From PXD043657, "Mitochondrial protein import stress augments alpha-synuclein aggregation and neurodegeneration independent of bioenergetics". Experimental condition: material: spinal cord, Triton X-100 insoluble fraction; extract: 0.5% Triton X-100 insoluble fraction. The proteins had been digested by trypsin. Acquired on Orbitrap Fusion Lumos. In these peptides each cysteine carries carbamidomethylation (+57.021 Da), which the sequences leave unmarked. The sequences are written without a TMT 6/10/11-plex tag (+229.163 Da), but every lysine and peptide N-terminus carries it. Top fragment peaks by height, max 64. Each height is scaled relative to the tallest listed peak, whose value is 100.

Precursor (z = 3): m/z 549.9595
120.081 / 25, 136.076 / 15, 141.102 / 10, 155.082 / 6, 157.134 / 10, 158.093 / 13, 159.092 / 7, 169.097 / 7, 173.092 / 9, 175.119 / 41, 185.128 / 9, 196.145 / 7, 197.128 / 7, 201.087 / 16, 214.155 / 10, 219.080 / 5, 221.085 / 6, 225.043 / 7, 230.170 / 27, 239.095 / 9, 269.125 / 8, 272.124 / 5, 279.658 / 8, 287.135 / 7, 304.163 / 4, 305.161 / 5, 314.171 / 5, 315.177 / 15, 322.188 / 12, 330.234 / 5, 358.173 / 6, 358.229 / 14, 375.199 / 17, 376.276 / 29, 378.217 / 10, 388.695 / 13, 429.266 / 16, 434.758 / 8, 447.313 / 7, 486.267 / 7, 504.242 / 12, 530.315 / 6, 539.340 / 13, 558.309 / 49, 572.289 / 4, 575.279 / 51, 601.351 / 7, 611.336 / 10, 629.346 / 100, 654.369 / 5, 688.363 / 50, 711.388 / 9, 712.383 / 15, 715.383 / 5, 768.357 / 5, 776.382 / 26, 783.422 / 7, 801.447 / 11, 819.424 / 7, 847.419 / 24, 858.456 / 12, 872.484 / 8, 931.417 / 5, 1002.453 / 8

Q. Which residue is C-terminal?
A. Residue: arginine (R).

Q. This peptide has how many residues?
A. It has 13 residues.

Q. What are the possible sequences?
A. QAEAM[Oxidation]ALLAEAER
Confidence: 99%
Other candidates: none close

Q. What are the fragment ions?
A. AL-CO internal (157.134); y1-NH3 (158.093); AE-CO internal (173.092); y1 (175.119); AL internal (185.128); AE internal (201.087); AM[Oxidation] internal (219.080); cleaved tag (230.170); AEA internal (272.124); y2-NH3 (287.135); y2 (304.163); LAE internal (314.171); a1 (330.234); y3-NH3 (358.173); b1 (358.229); y3 (375.199); b2 (429.266); y4 (504.242); a3 (530.315); b3 (558.309); y5 (575.279); a4 (601.351); b4-H2O (611.336); b4 (629.346); y6 (688.363); b5-CH4SO (712.383); b5 (776.382); b6-CH4SO (783.422); y7 (801.447); a6 (819.424); b6 (847.419); y8 (872.484)

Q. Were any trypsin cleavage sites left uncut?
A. The peptide contains none.

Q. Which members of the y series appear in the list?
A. y1, y2, y3, y4, y5, y6, y7 and y8.